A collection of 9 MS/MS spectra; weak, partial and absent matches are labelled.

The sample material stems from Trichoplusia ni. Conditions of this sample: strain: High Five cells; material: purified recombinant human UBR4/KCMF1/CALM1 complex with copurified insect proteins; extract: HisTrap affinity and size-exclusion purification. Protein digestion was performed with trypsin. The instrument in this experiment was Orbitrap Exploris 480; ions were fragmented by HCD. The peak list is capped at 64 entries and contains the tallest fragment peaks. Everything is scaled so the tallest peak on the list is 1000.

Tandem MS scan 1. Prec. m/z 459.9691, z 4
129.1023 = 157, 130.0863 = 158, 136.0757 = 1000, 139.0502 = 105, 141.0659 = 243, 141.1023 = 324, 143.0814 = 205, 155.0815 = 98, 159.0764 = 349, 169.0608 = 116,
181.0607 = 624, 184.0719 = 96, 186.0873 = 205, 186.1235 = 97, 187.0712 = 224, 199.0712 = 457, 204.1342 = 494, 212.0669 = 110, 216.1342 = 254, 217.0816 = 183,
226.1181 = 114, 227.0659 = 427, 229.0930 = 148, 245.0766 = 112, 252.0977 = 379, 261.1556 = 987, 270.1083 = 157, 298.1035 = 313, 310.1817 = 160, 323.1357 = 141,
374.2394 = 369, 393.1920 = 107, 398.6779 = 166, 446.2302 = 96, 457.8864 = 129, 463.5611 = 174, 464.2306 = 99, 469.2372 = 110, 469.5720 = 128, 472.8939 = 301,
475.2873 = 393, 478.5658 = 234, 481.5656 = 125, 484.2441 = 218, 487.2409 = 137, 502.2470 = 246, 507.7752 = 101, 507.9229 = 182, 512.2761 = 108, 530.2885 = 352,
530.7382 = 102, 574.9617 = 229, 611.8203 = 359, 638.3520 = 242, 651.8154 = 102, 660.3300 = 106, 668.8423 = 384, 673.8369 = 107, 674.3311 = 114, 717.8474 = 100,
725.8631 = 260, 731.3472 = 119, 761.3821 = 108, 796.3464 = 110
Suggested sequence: no peptide assigned

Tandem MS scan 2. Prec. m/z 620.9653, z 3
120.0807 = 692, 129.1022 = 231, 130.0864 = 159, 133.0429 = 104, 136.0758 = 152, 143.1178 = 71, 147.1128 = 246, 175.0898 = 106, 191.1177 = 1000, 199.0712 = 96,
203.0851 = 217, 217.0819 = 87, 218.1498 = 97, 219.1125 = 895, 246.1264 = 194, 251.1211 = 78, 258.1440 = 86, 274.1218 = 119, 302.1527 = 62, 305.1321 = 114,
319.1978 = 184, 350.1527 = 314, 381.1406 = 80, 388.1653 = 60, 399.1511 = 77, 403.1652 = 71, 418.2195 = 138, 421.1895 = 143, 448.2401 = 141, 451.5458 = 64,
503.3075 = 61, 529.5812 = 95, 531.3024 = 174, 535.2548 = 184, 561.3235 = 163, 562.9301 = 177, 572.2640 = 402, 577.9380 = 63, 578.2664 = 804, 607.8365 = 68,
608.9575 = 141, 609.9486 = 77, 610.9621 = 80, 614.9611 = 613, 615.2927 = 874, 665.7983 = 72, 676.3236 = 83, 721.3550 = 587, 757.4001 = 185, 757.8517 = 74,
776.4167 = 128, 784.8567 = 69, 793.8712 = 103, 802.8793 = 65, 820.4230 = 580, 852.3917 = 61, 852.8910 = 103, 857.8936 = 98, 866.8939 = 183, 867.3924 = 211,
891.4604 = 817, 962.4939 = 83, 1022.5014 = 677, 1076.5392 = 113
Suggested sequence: RFNIPEQSVELYAEK with a calcium ion in place of two protons (+37.947 Da) (unlocalised), probability 0.55
Explained peaks:
120.0807 = 692 imm F, 129.1022 = 231 y1-H2O+, 130.0864 = 159 y1-NH3+, 133.0429 = 104 ?, 136.0758 = 152 imm Y, 143.1178 = 71 ?, 147.1128 = 246 y1+, 175.0898 = 106 ?, 191.1177 = 1000 ?, 199.0712 = 96 ?,
203.0851 = 217 ?, 217.0819 = 87 ?, 218.1498 = 97 ?, 219.1125 = 895 ?, 246.1264 = 194 ?, 251.1211 = 78 ?, 258.1440 = 86 y2-H2O+, 274.1218 = 119 ?, 302.1527 = 62 ?, 305.1321 = 114 ?,
319.1978 = 184 ?, 350.1527 = 314 ?, 381.1406 = 80 ?, 388.1653 = 60 ?, 399.1511 = 77 ?, 403.1652 = 71 ?, 418.2195 = 138 b3+, 421.1895 = 143 ?, 448.2401 = 141 ?, 451.5458 = 64 ?,
503.3075 = 61 a4+, 529.5812 = 95 ?, 531.3024 = 174 b4+, 535.2548 = 184 ?, 561.3235 = 163 ?, 562.9301 = 177 ?, 572.2640 = 402 ?, 577.9380 = 63 ?, 578.2664 = 804 ?, 607.8365 = 68 ?,
608.9575 = 141 ?, 609.9486 = 77 ?, 610.9621 = 80 ?, 614.9611 = 613 p-H2O+++, 615.2927 = 874 p-NH3+++, 665.7983 = 72 y11++, 676.3236 = 83 b11++, 721.3550 = 587 ?, 757.4001 = 185 b6+, 757.8517 = 74 b12++,
776.4167 = 128 ?, 784.8567 = 69 b13-NH3++, 793.8712 = 103 ?, 802.8793 = 65 ?, 820.4230 = 580 ?, 852.3917 = 61 ?, 852.8910 = 103 y14++, 857.8936 = 98 b14++, 866.8939 = 183 ?, 867.3924 = 211 ?,
891.4604 = 817 ?, 962.4939 = 83 ?, 1022.5014 = 677 ?, 1076.5392 = 113 ?

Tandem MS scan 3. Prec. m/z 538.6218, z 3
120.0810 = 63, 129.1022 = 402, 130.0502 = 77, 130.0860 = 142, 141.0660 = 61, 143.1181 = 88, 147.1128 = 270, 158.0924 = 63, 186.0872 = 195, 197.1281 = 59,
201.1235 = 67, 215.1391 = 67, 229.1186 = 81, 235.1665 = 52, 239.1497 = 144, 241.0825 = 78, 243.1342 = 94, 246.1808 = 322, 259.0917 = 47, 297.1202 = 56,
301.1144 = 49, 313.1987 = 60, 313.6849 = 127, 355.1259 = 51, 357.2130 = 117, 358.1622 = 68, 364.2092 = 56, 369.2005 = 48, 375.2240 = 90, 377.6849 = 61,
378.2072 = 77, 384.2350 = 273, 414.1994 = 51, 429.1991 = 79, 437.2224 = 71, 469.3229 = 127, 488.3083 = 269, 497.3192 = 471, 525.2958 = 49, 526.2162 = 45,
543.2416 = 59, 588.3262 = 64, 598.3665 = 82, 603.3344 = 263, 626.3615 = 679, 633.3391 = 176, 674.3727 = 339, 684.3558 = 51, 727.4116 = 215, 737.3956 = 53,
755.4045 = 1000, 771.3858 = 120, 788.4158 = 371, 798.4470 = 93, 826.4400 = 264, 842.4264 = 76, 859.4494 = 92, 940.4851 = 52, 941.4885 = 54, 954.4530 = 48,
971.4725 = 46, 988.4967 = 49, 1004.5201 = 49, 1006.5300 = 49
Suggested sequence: (+57.02)-VRALEEANADLEVK, probability 0.75
Explained peaks:
120.0810 = 63 ?, 129.1022 = 402 a1+, 130.0502 = 77 ?, 130.0860 = 142 y1-NH3+, 141.0660 = 61 ?, 143.1181 = 88 ?, 147.1128 = 270 y1+, 158.0924 = 63 int. AN-CO, 186.0872 = 195 int. AN, 197.1281 = 59 ?,
201.1235 = 67 int. DL-CO, 215.1391 = 67 int. LE-CO, 229.1186 = 81 int. DL, 235.1665 = 52 ?, 239.1497 = 144 ?, 241.0825 = 78 int. EE-H2O, 243.1342 = 94 int. LE, 246.1808 = 322 y2+, 259.0917 = 47 int. EE, 297.1202 = 56 ?,
301.1144 = 49 int. NAD, 313.1987 = 60 b2+, 313.6849 = 127 b5++, 355.1259 = 51 ?, 357.2130 = 117 y3-H2O+, 358.1622 = 68 int. DLE, 364.2092 = 56 ?, 369.2005 = 48 b6-H2O++, 375.2240 = 90 y3+, 377.6849 = 61 ?,
378.2072 = 77 b6++, 384.2350 = 273 b3+, 414.1994 = 51 int. NADL, 429.1991 = 79 int. ADLE, 437.2224 = 71 ?, 469.3229 = 127 a4+, 488.3083 = 269 y4+, 497.3192 = 471 b4+, 525.2958 = 49 ?, 526.2162 = 45 ?,
543.2416 = 59 ?, 588.3262 = 64 ?, 598.3665 = 82 a5+, 603.3344 = 263 y5+, 626.3615 = 679 b5+, 633.3391 = 176 ?, 674.3727 = 339 y6+, 684.3558 = 51 ?, 727.4116 = 215 a6+, 737.3956 = 53 b6-H2O+,
755.4045 = 1000 b6+, 771.3858 = 120 y7-NH3+, 788.4158 = 371 y7+, 798.4470 = 93 a7+, 826.4400 = 264 b7+, 842.4264 = 76 y8-NH3+, 859.4494 = 92 y8+, 940.4851 = 52 b8+, 941.4885 = 54 b8+ M+1, 954.4530 = 48 ?,
971.4725 = 46 y9-NH3+, 988.4967 = 49 y9+, 1004.5201 = 49 ?, 1006.5300 = 49 ?

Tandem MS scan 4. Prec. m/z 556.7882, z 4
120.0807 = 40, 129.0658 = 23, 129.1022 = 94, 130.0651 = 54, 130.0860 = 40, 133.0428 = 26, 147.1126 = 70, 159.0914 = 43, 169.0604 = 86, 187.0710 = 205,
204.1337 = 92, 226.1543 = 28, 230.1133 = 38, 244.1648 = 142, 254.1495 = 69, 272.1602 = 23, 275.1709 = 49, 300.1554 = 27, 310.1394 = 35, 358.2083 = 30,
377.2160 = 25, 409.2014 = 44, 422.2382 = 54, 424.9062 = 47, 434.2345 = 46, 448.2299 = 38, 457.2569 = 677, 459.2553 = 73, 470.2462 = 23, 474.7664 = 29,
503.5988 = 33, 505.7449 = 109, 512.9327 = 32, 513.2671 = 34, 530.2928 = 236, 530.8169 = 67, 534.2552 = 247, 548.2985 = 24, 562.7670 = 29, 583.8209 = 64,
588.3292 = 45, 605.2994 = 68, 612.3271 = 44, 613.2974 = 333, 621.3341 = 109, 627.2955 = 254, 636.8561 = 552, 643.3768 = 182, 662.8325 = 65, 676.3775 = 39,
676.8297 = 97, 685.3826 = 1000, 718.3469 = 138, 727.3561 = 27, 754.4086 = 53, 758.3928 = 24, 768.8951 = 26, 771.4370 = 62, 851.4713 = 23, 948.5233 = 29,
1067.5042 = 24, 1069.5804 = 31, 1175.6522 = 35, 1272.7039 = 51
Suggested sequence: LRGTLC(+57.02)GHN(+0.98)GWVTQIATNPK, probability 0.98
Calculated monoisotopic mass: 2223.1219 Da
Protein: Small ribosomal subunit protein RACK1 (LOC113499550, A0A7E5W5F8)
Location: 7-26
Explained peaks:
120.0807 = 40 ?, 129.0658 = 23 ?, 129.1022 = 94 y1-H2O+, 130.0651 = 54 ?, 130.0860 = 40 y1-NH3+, 133.0428 = 26 imm C(cam), 147.1126 = 70 y1+, 159.0914 = 43 imm W, 169.0604 = 86 ?, 187.0710 = 205 ?,
204.1337 = 92 ?, 226.1543 = 28 y2-H2O+, 230.1133 = 38 ?, 244.1648 = 142 y2+, 254.1495 = 69 int. GTL-H2O, 272.1602 = 23 int. GTL, 275.1709 = 49 ?, 300.1554 = 27 ?, 310.1394 = 35 ?, 358.2083 = 30 y3+,
377.2160 = 25 y7-H2O++, 409.2014 = 44 ?, 422.2382 = 54 ?, 424.9062 = 47 ?, 434.2345 = 46 ?, 448.2299 = 38 b8++, 457.2569 = 677 ?, 459.2553 = 73 y4+, 470.2462 = 23 ?, 474.7664 = 29 ?,
503.5988 = 33 ?, 505.7449 = 109 b9++, 512.9327 = 32 ?, 513.2671 = 34 y5-NH3+, 530.2928 = 236 y5+, 530.8169 = 67 ?, 534.2552 = 247 b10++, 548.2985 = 24 ?, 562.7670 = 29 ?, 583.8209 = 64 ?,
588.3292 = 45 ?, 605.2994 = 68 ?, 612.3271 = 44 ?, 613.2974 = 333 ?, 621.3341 = 109 ?, 627.2955 = 254 b11++, 636.8561 = 552 ?, 643.3768 = 182 y6+, 662.8325 = 65 ?, 676.3775 = 39 ?,
676.8297 = 97 b12++, 685.3826 = 1000 ?, 718.3469 = 138 b13-H2O++, 727.3561 = 27 b13++, 754.4086 = 53 y7-NH3+, 758.3928 = 24 b7+, 768.8951 = 26 ?, 771.4370 = 62 y7+, 851.4713 = 23 ?, 948.5233 = 29 ?,
1067.5042 = 24 b10+, 1069.5804 = 31 ?, 1175.6522 = 35 ?, 1272.7039 = 51 ?

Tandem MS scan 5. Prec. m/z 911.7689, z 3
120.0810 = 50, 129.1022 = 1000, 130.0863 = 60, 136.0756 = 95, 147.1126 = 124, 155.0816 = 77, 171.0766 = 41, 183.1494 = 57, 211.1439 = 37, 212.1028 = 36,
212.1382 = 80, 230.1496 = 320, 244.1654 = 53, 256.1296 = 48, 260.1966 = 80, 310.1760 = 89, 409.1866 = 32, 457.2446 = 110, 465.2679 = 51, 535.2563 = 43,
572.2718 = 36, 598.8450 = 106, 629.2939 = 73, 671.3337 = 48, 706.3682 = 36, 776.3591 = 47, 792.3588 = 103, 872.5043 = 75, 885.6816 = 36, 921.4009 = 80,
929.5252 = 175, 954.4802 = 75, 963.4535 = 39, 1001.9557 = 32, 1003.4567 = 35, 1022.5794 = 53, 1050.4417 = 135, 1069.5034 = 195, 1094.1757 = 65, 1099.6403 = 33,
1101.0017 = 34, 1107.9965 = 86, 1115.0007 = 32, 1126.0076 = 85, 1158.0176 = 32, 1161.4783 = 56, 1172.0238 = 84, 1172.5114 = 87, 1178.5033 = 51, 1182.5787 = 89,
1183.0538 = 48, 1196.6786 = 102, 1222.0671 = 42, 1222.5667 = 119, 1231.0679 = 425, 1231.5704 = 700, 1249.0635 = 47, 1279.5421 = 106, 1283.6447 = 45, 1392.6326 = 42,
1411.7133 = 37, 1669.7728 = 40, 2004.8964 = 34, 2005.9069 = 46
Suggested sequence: (+43.01)-TKPIWTRNADDITQEEYGDFYK, probability 0.80
Explained peaks:
120.0810 = 50 imm F, 129.1022 = 1000 y1-H2O+, 130.0863 = 60 y1-NH3+, 136.0756 = 95 imm Y, 147.1126 = 124 y1+, 155.0816 = 77 ?, 171.0766 = 41 ?, 183.1494 = 57 ?, 211.1439 = 37 ?, 212.1028 = 36 ?,
212.1382 = 80 ?, 230.1496 = 320 ?, 244.1654 = 53 ?, 256.1296 = 48 b2-NH3+, 260.1966 = 80 ?, 310.1760 = 89 y2+, 409.1866 = 32 ?, 457.2446 = 110 y3+, 465.2679 = 51 ?, 535.2563 = 43 ?,
572.2718 = 36 y4+, 598.8450 = 106 ?, 629.2939 = 73 y5+, 671.3337 = 48 b11++, 706.3682 = 36 ?, 776.3591 = 47 ?, 792.3588 = 103 y6+, 872.5043 = 75 ?, 885.6816 = 36 ?, 921.4009 = 80 y7+,
929.5252 = 175 ?, 954.4802 = 75 ?, 963.4535 = 39 ?, 1001.9557 = 32 ?, 1003.4567 = 35 ?, 1022.5794 = 53 ?, 1050.4417 = 135 y8+, 1069.5034 = 195 ?, 1094.1757 = 65 ?, 1099.6403 = 33 ?,
1101.0017 = 34 ?, 1107.9965 = 86 ?, 1115.0007 = 32 ?, 1126.0076 = 85 y18++, 1158.0176 = 32 ?, 1161.4783 = 56 y9-NH3+, 1172.0238 = 84 ?, 1172.5114 = 87 ?, 1178.5033 = 51 y9+, 1182.5787 = 89 ?,
1183.0538 = 48 ?, 1196.6786 = 102 ?, 1222.0671 = 42 y20-H2O++, 1222.5667 = 119 y20-NH3++, 1231.0679 = 425 y20++, 1231.5704 = 700 y20++ M+1, 1249.0635 = 47 ?, 1279.5421 = 106 y10+, 1283.6447 = 45 ?, 1392.6326 = 42 y11+,
1411.7133 = 37 ?, 1669.7728 = 40 ?, 2004.8964 = 34 ?, 2005.9069 = 46 ?

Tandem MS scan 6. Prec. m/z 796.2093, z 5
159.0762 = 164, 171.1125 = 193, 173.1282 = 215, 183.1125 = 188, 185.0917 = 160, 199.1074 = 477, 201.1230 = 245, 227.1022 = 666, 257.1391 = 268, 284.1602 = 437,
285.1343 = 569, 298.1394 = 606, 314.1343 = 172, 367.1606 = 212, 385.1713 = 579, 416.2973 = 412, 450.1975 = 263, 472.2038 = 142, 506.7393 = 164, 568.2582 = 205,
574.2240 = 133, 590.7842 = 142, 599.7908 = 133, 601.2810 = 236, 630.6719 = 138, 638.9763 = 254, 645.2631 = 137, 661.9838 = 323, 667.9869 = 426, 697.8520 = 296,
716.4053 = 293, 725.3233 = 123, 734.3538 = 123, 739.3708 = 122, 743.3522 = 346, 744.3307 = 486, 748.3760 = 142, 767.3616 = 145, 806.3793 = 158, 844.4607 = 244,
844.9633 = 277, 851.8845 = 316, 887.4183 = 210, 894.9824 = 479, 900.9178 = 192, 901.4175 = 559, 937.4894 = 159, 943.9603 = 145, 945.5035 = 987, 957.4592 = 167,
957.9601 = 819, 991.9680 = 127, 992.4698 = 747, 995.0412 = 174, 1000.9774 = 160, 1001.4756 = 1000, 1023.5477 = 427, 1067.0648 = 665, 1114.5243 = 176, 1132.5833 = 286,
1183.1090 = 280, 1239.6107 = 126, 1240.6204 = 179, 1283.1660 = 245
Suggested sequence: LSTPTYGDLN(+0.98)HLVSLTMSGVTTC(+57.02)LRFPGQLNADLRK, probability 0.80; LSTPTYGDLNHLVSLTMSGVTTC(+57.02)LRFPGQLNADLRK selected as M+1, probability 0.10
Either deamidation, or the instrument picked a heavier isotope.
Explained peaks for the first candidate:
159.0762 = 164 ?, 171.1125 = 193 ?, 173.1282 = 215 a2+, 183.1125 = 188 b2-H2O+, 185.0917 = 160 ?, 199.1074 = 477 ?, 201.1230 = 245 b2+, 227.1022 = 666 ?, 257.1391 = 268 ?, 284.1602 = 437 b3-H2O+,
285.1343 = 569 ?, 298.1394 = 606 ?, 314.1343 = 172 ?, 367.1606 = 212 ?, 385.1713 = 579 ?, 416.2973 = 412 y3+, 450.1975 = 263 ?, 472.2038 = 142 ?, 506.7393 = 164 ?, 568.2582 = 205 ?,
574.2240 = 133 ?, 590.7842 = 142 ?, 599.7908 = 133 ?, 601.2810 = 236 ?, 630.6719 = 138 y16+++, 638.9763 = 254 ?, 645.2631 = 137 ?, 661.9838 = 323 ?, 667.9869 = 426 ?, 697.8520 = 296 b13-H2O++,
716.4053 = 293 y6+, 725.3233 = 123 ?, 734.3538 = 123 ?, 739.3708 = 122 ?, 743.3522 = 346 ?, 744.3307 = 486 ?, 748.3760 = 142 ?, 767.3616 = 145 ?, 806.3793 = 158 ?, 844.4607 = 244 y14++,
844.9633 = 277 y14++ M+1, 851.8845 = 316 ?, 887.4183 = 210 ?, 894.9824 = 479 y15++, 900.9178 = 192 ?, 901.4175 = 559 ?, 937.4894 = 159 ?, 943.9603 = 145 ?, 945.5035 = 987 y16++, 957.4592 = 167 ?,
957.9601 = 819 b18-NH3++, 991.9680 = 127 ?, 992.4698 = 747 ?, 995.0412 = 174 y17++, 1000.9774 = 160 ?, 1001.4756 = 1000 ?, 1023.5477 = 427 y18++, 1067.0648 = 665 y19++, 1114.5243 = 176 ?, 1132.5833 = 286 y20++,
1183.1090 = 280 y21++, 1239.6107 = 126 ?, 1240.6204 = 179 ?, 1283.1660 = 245 y23++

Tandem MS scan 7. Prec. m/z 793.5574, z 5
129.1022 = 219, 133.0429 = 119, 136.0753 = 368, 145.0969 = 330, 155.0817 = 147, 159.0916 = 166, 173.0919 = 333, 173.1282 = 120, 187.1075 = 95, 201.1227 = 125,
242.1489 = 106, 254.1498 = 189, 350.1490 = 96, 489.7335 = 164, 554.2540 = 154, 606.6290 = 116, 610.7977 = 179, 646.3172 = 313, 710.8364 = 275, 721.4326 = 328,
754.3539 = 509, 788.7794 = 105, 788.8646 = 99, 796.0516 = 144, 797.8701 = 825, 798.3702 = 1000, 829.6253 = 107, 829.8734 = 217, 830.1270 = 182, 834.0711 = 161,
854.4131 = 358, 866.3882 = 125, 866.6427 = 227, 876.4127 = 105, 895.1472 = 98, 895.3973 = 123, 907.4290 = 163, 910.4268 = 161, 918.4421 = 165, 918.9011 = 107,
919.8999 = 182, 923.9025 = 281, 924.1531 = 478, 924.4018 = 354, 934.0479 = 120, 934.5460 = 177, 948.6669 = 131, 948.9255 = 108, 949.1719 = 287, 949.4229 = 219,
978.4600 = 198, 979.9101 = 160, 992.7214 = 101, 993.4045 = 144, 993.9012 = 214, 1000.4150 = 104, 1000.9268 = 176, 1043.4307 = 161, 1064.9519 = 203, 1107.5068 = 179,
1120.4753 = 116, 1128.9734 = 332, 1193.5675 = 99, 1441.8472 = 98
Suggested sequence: ATVDDFPLC(+57.02)VHLVSDEYEQLSSEALEAGRIC(+57.02)C(+57.02)NK and a potassium ion in place of a proton (+37.956 Da), position not fixed by the fragments, probability 0.40
Explained peaks:
129.1022 = 219 y1-H2O+, 133.0429 = 119 imm C(cam), 136.0753 = 368 imm Y, 145.0969 = 330 a2+, 155.0817 = 147 b2-H2O+, 159.0916 = 166 ?, 173.0919 = 333 b2+, 173.1282 = 120 int. TV-CO, 187.1075 = 95 int. VS, 201.1227 = 125 int. TV,
242.1489 = 106 int. QL, 254.1498 = 189 b3-H2O+, 350.1490 = 96 ?, 489.7335 = 164 y8++, 554.2540 = 154 y9++, 606.6290 = 116 ?, 610.7977 = 179 y10++, 646.3172 = 313 y11++, 710.8364 = 275 y12++, 721.4326 = 328 ?,
754.3539 = 509 y13++, 788.7794 = 105 ?, 788.8646 = 99 y14-H2O++, 796.0516 = 144 ?, 797.8701 = 825 y14++, 798.3702 = 1000 y14++ M+1, 829.6253 = 107 ?, 829.8734 = 217 ?, 830.1270 = 182 ?, 834.0711 = 161 ?,
854.4131 = 358 y15++, 866.3882 = 125 ?, 866.6427 = 227 ?, 876.4127 = 105 ?, 895.1472 = 98 ?, 895.3973 = 123 ?, 907.4290 = 163 y7+, 910.4268 = 161 ?, 918.4421 = 165 y16++, 918.9011 = 107 b16++,
919.8999 = 182 ?, 923.9025 = 281 ?, 924.1531 = 478 ?, 924.4018 = 354 ?, 934.0479 = 120 ?, 934.5460 = 177 ?, 948.6669 = 131 ?, 948.9255 = 108 ?, 949.1719 = 287 ?, 949.4229 = 219 ?,
978.4600 = 198 y8+, 979.9101 = 160 ?, 992.7214 = 101 ?, 993.4045 = 144 ?, 993.9012 = 214 ?, 1000.4150 = 104 ?, 1000.9268 = 176 ?, 1043.4307 = 161 ?, 1064.9519 = 203 b18++, 1107.5068 = 179 y9+,
1120.4753 = 116 b19-NH3++, 1128.9734 = 332 b19++, 1193.5675 = 99 ?, 1441.8472 = 98 ?

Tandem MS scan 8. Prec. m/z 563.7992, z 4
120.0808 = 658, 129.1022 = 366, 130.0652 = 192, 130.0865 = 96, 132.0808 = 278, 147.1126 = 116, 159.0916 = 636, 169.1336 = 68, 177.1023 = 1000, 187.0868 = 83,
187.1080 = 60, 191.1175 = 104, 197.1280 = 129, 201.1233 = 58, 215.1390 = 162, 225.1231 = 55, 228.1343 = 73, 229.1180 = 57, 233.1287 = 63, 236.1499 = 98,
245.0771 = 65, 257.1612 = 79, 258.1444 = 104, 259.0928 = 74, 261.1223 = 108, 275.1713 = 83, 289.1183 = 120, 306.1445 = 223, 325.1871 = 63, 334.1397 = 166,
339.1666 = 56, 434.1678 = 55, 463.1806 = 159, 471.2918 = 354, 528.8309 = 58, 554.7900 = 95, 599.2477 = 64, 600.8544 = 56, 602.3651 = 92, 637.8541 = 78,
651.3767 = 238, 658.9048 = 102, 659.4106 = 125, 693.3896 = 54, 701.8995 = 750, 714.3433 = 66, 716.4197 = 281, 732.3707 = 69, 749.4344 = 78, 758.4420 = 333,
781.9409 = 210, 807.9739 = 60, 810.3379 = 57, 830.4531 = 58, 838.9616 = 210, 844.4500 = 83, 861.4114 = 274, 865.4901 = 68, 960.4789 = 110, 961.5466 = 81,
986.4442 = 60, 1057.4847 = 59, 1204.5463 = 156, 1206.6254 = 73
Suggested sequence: (+57.02)-FEELNMDLFRSTLKPVQK, probability 0.60; FE(+57.02)ELNMDLFRSTLKPVQK, probability 0.15
The doubt is over which residue is modified.
Explained peaks for the first candidate:
120.0808 = 658 imm F, 129.1022 = 366 y1-H2O+, 130.0652 = 192 ?, 130.0865 = 96 y1-NH3+, 132.0808 = 278 ?, 147.1126 = 116 y1+, 159.0916 = 636 ?, 169.1336 = 68 int. PV-CO, 177.1023 = 1000 a1+, 187.0868 = 83 ?,
187.1080 = 60 ?, 191.1175 = 104 ?, 197.1280 = 129 int. PV, 201.1233 = 58 int. DL-CO, 215.1390 = 162 int. TL, 225.1231 = 55 ?, 228.1343 = 73 int. LN, 229.1180 = 57 int. DL, 233.1287 = 63 ?, 236.1499 = 98 y4++,
245.0771 = 65 ?, 257.1612 = 79 y2-H2O+, 258.1444 = 104 y2-NH3+, 259.0928 = 74 int. EE, 261.1223 = 108 ?, 275.1713 = 83 y2+, 289.1183 = 120 ?, 306.1445 = 223 a2+, 325.1871 = 63 int. PVQ, 334.1397 = 166 b2+,
339.1666 = 56 ?, 434.1678 = 55 ?, 463.1806 = 159 b3+, 471.2918 = 354 y4+, 528.8309 = 58 y9++, 554.7900 = 95 ?, 599.2477 = 64 ?, 600.8544 = 56 ?, 602.3651 = 92 y10++, 637.8541 = 78 ?,
651.3767 = 238 ?, 658.9048 = 102 y11++, 659.4106 = 125 y11++ M+1, 693.3896 = 54 ?, 701.8995 = 750 ?, 714.3433 = 66 ?, 716.4197 = 281 y12++, 732.3707 = 69 ?, 749.4344 = 78 ?, 758.4420 = 333 ?,
781.9409 = 210 y13++, 807.9739 = 60 ?, 810.3379 = 57 ?, 830.4531 = 58 y14-NH3++, 838.9616 = 210 y14++, 844.4500 = 83 ?, 861.4114 = 274 ?, 865.4901 = 68 ?, 960.4789 = 110 ?, 961.5466 = 81 ?,
986.4442 = 60 ?, 1057.4847 = 59 ?, 1204.5463 = 156 ?, 1206.6254 = 73 ?

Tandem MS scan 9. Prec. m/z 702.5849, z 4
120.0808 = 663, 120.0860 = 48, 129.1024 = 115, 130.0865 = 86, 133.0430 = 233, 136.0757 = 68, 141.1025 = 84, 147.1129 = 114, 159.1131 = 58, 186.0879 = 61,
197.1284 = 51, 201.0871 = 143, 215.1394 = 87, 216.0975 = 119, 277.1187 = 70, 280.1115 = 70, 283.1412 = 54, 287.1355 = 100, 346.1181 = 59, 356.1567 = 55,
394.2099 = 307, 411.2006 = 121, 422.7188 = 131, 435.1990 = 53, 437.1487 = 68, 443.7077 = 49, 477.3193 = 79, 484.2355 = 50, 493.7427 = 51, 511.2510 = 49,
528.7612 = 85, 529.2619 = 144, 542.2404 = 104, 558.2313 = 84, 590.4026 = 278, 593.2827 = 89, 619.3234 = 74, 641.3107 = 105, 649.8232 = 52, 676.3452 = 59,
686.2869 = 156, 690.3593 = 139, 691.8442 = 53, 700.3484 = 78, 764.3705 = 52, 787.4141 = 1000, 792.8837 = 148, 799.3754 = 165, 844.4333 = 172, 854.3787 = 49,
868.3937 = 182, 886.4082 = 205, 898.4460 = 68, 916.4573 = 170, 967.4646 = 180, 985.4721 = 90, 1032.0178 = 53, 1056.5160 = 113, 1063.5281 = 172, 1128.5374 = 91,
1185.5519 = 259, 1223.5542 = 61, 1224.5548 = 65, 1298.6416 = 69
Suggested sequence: AYH(+57.02)EQLSVAEITNAC(+57.02)FEPANQMVK, probability 0.45; AYHE(+57.02)QLSVAEITNAC(+57.02)FEPANQMVK, probability 0.10; (+57.02)-AYHEQLSVAEITNAC(+57.02)FEPANQMVK, probability 0.10
The doubt is over which residue is modified.
Explained peaks for the first candidate:
120.0808 = 663 imm F, 120.0860 = 48 ?, 129.1024 = 115 y1-H2O+, 130.0865 = 86 y1-NH3+, 133.0430 = 233 imm C(cam), 136.0757 = 68 imm Y, 141.1025 = 84 ?, 147.1129 = 114 y1+, 159.1131 = 58 ?, 186.0879 = 61 int. NA,
197.1284 = 51 int. IT-H2O, 201.0871 = 143 int. AE, 215.1394 = 87 int. IT, 216.0975 = 119 int. TN, 277.1187 = 70 int. FE, 280.1115 = 70 ?, 283.1412 = 54 int. PAN, 287.1355 = 100 int. TNA, 346.1181 = 59 int. NAC(+57.02), 356.1567 = 55 ?,
394.2099 = 307 y7++, 411.2006 = 121 int. PANQ, 422.7188 = 131 ?, 435.1990 = 53 b7-NH3++, 437.1487 = 68 int. C(+57.02)FE, 443.7077 = 49 b7++, 477.3193 = 79 ?, 484.2355 = 50 b8-H2O++, 493.7427 = 51 ?, 511.2510 = 49 ?,
528.7612 = 85 b9++, 529.2619 = 144 ?, 542.2404 = 104 int. PANQM, 558.2313 = 84 b4+, 590.4026 = 278 ?, 593.2827 = 89 b10++, 619.3234 = 74 y5+, 641.3107 = 105 b11-NH3++, 649.8232 = 52 b11++, 676.3452 = 59 ?,
686.2869 = 156 b5+, 690.3593 = 139 y6+, 691.8442 = 53 ?, 700.3484 = 78 b12++, 764.3705 = 52 ?, 787.4141 = 1000 y7+, 792.8837 = 148 b14++, 799.3754 = 165 b6+, 844.4333 = 172 ?, 854.3787 = 49 ?,
868.3937 = 182 b7-H2O+, 886.4082 = 205 b7+, 898.4460 = 68 y8-H2O+, 916.4573 = 170 y8+, 967.4646 = 180 b8-H2O+, 985.4721 = 90 b8+, 1032.0178 = 53 ?, 1056.5160 = 113 b9+, 1063.5281 = 172 y9+, 1128.5374 = 91 ?,
1185.5519 = 259 b10+, 1223.5542 = 61 y10+, 1224.5548 = 65 y10+ M+1, 1298.6416 = 69 b11+